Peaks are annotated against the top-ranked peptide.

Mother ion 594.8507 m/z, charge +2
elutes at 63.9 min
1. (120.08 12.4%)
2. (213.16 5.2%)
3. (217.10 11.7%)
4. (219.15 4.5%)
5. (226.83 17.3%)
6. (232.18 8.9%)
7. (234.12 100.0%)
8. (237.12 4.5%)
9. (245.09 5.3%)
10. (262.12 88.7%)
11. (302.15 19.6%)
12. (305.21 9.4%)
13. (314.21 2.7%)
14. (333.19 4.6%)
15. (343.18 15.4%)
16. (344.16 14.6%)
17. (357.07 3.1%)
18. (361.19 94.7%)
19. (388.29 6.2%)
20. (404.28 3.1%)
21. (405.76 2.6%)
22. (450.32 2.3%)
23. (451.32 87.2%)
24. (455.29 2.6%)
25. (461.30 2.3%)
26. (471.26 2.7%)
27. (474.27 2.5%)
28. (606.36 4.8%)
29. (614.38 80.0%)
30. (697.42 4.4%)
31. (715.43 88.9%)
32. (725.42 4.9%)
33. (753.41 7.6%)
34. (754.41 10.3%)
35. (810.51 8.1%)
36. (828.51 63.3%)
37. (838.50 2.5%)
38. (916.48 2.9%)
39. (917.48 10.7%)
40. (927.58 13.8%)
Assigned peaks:
mz,ion
451.32,y1 +K(tmtpro)
614.38,y2 +Y
715.43,y3 +T
828.51,y4 +L
927.58,y5 +V
262.12,b2 +NF
361.19,b3 +V
474.27,b4 +L
697.42,y3-H2O
810.51,y4-H2O
405.76,y4-H2O++
455.29,y5-H2O++
245.09,b2-NH3
343.18,b3-H2O
344.16,b3-NH3
234.12,a2
333.19,a3
213.16,internal VL
314.21,internal VLT
120.08,imm. F
305.21,tag ion
Sequence: NFVLTYK(tmtpro)
Certainty: 0.99
Modified residues: a TMTpro tag on K7; Molecular formula: C51[13C]7H90N10[15N]2O14; Calculated mass: 1187.6875 Da; Share of listed intensity explained: 84%; Cleavages seen: 5 of 6; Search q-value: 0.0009; Precursor neutral mass: 1187.687 Da

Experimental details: enzyme=trypsin. The data come from Orbitrap Fusion Lumos.